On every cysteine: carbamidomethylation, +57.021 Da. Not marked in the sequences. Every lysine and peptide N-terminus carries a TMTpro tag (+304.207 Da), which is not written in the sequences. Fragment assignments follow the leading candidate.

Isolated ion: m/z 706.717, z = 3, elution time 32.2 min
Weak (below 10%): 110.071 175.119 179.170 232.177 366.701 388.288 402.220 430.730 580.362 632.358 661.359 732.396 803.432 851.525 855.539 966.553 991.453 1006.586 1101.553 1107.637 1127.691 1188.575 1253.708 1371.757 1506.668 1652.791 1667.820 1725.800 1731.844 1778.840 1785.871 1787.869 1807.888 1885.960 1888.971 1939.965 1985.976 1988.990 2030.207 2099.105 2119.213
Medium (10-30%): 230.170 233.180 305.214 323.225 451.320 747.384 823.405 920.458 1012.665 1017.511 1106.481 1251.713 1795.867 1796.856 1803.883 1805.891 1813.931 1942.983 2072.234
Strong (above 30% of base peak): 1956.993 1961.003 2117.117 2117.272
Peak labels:
y1 +K: 451.320
y2 +E: 580.362
y3 +K: 1012.665
y4 +D: 1127.691
y6 +ED: 1371.757
b3 +PTE: 632.358
b4 +D: 747.384
b6 +ED: 991.453
b7 +D: 1106.481
b9 +KE: 1667.820
cleaved tag: 305.214
Call: PTEDEDDKEK 0.90
Elemental formula: C72[13C]21H151N15[15N]6O33
Calculated mass: 2117.1310 Da
Intensity explained: 12%
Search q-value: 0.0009
Source protein: Protein phosphatase 1G (Ppm1g, F1LNI5)
Location: 121-130

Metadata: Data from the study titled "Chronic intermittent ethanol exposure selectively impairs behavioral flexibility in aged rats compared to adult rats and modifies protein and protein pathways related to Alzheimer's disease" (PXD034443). Organism of origin: Rattus norvegicus. The sample: material: hippocampus; time: aged (70 weeks old at start); tmt mix: ethanol gavage and water gavage rats; fraction: 14. The proteins had been digested by trypsin. The mass spectrometer used for acquisition was Q Exactive HF.